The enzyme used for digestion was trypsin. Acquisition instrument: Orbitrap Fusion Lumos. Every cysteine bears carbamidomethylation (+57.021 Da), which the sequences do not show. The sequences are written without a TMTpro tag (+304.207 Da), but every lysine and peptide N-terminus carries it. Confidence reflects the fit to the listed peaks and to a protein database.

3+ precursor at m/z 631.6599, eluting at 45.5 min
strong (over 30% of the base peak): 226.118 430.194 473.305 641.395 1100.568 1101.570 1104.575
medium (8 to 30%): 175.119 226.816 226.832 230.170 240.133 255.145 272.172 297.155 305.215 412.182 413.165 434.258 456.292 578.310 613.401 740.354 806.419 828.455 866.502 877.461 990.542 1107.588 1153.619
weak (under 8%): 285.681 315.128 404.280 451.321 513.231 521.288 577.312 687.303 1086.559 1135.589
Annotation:
y4 430.194
y8 740.354
b2 473.305
b4 641.395
b6 866.502
b9 1153.619
y3-H2O 315.128
y4-H2O 412.182
y4-NH3 413.165
a4 613.401
internal APA 240.133
internal APQ 297.155
internal PQADT 513.231
whole tag 305.215
Ranked matches:
* PAPAPQADTPAAAPQGE - 90%
Molecular formula: C76[13C]7H130N20[15N]2O28
Calculated monoisotopic mass: 1891.9600 Da
Precursor mass error: -1.1 ppm
Share of listed intensity explained: 41%
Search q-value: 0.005